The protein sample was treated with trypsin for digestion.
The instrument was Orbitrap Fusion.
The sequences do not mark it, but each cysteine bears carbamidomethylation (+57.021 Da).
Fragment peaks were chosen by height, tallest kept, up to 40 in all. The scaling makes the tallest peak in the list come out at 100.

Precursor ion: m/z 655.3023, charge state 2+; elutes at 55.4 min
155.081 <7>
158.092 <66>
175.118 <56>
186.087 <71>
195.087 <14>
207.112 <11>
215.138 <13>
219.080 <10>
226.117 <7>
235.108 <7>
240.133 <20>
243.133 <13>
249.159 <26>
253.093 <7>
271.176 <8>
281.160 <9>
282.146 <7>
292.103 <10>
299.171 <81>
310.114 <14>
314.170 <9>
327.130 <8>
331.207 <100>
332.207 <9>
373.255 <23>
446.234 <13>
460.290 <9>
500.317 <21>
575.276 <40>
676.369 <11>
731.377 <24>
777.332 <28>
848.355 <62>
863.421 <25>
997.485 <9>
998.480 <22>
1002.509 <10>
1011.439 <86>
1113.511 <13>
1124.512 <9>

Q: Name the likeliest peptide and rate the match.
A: NALYASDEDGVR
Estimated probability: 99%

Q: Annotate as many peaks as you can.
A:
y1+	175.118
y3+	331.207
y4+	446.234
y5+	575.276
y7+	777.332
y9+	1011.439
y10+	1124.512
b2+	186.087
b3+	299.171
b3-H2O+	281.160
b3-NH3+	282.146
a2+	158.092
a3+	271.176
int. YA-CO	207.112
int. YA	235.108
Likely also present: HGDHEWGDVVR (2+, m/z 653.80): b2+ 195.087, b3+ 310.114, y3+ 373.255, y6+ 731.377, y8+ 997.485